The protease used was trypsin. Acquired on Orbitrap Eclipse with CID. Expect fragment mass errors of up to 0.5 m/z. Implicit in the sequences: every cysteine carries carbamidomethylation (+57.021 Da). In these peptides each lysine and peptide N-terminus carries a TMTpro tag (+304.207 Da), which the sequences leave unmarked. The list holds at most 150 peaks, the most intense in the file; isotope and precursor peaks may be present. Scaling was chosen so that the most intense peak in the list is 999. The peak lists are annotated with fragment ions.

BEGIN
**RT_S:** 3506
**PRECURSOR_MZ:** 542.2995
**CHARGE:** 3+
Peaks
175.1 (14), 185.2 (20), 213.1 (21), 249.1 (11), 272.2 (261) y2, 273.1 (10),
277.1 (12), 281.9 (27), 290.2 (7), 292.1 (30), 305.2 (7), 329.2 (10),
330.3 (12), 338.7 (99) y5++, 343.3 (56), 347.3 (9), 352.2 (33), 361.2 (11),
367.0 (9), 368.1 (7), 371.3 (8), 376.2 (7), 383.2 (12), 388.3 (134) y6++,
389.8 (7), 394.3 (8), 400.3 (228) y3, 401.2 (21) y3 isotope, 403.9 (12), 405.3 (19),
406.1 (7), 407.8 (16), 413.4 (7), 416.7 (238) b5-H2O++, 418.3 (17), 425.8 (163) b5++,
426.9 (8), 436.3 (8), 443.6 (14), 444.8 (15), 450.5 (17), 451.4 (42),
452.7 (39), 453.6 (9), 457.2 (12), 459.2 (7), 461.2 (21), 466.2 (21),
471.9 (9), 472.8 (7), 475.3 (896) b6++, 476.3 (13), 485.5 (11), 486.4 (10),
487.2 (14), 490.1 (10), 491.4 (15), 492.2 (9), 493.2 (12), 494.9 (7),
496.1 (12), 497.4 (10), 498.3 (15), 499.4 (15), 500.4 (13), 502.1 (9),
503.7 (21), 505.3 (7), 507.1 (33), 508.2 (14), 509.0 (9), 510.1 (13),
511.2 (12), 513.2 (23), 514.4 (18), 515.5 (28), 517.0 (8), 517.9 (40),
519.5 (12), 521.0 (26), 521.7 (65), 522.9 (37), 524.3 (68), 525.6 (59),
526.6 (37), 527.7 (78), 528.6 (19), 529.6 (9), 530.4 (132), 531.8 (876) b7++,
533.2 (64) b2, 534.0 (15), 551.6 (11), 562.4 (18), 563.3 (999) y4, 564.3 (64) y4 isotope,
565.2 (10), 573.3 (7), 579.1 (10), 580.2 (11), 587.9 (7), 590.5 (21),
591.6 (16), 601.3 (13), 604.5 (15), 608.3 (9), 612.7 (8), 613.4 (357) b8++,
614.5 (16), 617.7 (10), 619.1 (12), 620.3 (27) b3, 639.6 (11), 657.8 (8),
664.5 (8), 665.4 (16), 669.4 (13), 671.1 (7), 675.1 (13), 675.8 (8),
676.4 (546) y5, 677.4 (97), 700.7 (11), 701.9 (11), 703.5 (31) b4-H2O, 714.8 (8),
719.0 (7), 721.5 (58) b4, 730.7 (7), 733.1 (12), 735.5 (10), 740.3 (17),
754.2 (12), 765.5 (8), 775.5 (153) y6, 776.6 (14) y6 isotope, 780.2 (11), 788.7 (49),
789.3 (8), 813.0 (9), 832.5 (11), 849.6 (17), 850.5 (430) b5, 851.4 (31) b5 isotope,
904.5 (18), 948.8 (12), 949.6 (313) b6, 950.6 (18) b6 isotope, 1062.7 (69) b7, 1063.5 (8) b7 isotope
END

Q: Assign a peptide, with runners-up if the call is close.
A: IDSTEVIYQPR (confidence 99%)

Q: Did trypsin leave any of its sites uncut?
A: No site was missed.

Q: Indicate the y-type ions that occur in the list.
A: y2, y3, y4, y5 and y6.

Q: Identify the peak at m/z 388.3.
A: m/z 388.3 corresponds to y6++, i.e. the last 6 residues (VIYQPR), charge 2+.

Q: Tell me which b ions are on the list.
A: b2, b3, b4, b5, b6, b7 and b8.